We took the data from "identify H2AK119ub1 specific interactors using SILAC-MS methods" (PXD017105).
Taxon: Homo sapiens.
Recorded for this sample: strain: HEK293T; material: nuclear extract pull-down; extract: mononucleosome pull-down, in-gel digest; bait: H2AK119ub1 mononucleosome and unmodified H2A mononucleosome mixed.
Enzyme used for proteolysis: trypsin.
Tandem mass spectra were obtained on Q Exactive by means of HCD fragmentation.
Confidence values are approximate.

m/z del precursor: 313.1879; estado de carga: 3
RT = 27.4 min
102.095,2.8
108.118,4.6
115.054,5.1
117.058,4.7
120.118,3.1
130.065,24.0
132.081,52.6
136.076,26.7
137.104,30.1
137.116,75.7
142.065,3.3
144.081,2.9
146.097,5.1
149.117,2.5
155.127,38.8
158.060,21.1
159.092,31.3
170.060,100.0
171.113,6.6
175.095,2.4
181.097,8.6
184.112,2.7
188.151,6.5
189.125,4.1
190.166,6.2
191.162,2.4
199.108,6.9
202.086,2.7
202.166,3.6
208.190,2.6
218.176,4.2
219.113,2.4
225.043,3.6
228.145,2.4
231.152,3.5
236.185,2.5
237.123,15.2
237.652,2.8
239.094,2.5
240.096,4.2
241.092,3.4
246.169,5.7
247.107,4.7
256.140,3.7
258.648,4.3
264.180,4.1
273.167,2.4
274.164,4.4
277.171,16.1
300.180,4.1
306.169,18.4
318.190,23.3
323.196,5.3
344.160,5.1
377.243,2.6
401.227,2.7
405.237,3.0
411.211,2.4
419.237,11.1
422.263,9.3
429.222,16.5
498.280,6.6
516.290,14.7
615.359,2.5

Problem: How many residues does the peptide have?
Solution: Its length is 7 residues.

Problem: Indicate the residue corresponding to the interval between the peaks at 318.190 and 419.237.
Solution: Difference 101.047, in line with threonine (T) (residue mass 101.048).

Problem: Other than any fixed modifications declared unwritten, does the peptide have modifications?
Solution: Yes. Modification entry: a heavy SILAC label on K2 and a heavy SILAC label on K7.

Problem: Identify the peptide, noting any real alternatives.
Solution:
1. WK(+8)VPTYK(+8), very strong, 99%

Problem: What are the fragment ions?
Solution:
155.127 y(1)
318.190 y(2)
419.237 y(3)
516.290 y(4)
258.648 y(4)^2
615.359 y(5)
323.196 b(2)
422.263 b(3)
137.116 y(1)-H2O
300.180 y(2)-H2O
401.227 y(3)-H2O
498.280 y(4)-H2O
306.169 b(2)-NH3
405.237 b(3)-NH3
136.076 imm. Y
159.092 imm. W

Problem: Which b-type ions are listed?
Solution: b2 and b3.

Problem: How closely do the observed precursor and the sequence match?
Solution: The calculated m/z comes out at 313.1874, for an error of +1.6 ppm.

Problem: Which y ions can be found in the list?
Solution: y1, y2, y3, y4 and y5.